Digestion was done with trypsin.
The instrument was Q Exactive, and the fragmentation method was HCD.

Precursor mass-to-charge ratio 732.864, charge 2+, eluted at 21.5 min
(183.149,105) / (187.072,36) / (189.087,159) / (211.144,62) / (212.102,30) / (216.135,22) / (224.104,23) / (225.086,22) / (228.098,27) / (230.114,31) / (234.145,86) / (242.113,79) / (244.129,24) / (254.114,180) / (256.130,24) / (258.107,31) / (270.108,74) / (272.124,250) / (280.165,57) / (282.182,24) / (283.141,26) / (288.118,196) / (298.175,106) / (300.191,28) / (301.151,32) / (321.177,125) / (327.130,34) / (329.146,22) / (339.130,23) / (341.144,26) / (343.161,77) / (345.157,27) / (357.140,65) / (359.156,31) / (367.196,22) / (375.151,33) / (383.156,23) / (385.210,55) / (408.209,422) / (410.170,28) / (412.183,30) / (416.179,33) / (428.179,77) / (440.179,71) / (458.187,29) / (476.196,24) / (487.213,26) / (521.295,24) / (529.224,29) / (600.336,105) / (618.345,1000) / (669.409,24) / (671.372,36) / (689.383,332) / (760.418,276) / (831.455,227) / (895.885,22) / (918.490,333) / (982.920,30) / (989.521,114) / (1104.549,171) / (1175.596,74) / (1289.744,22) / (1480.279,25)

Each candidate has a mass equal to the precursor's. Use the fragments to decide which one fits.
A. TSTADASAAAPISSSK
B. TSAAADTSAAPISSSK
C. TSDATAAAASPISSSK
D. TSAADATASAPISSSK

Choose A, TSTADASAAAPISSSK. b and y ions matched: 14 for A, 8 for B, 10 for C and 7 for D.

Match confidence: very strong, 99%
Fragment annotation: 234.145 [y2 +SK] | 321.177 [y3 +S] | 408.209 [y4 +S] | 521.295 [y5 +I] | 618.345 [y6 +P] | 689.383 [y7 +A] | 760.418 [y8 +A] | 831.455 [y9 +A] | 918.490 [y10 +S] | 989.521 [y11 +A] | 1104.549 [y12 +D] | 1175.596 [y13 +A] | 189.087 [b2 +TS] | 476.196 [b5 +TAD] | 216.135 [y2-H2O] | 600.336 [y6-H2O] | 671.372 [y7-H2O] | 272.124 [b3-H2O] | 343.161 [b4-H2O] | 458.187 [b5-H2O] | 529.224 [b6-H2O] | 183.149 [internal PI-CO] | 187.072 [internal AD] | 211.144 [internal PI] | 212.102 [internal ASA-H2O] | 230.114 [internal ASA] | 258.107 [internal ADA] | 270.108 [internal TAD-H2O] | 280.165 [internal PIS-H2O] | 282.182 [internal API] | 288.118 [internal TAD] | 298.175 [internal PIS] | 301.151 [internal ASAA] | 359.156 [internal TADA] | 375.151 [internal STAD] | 385.210 [internal PISS]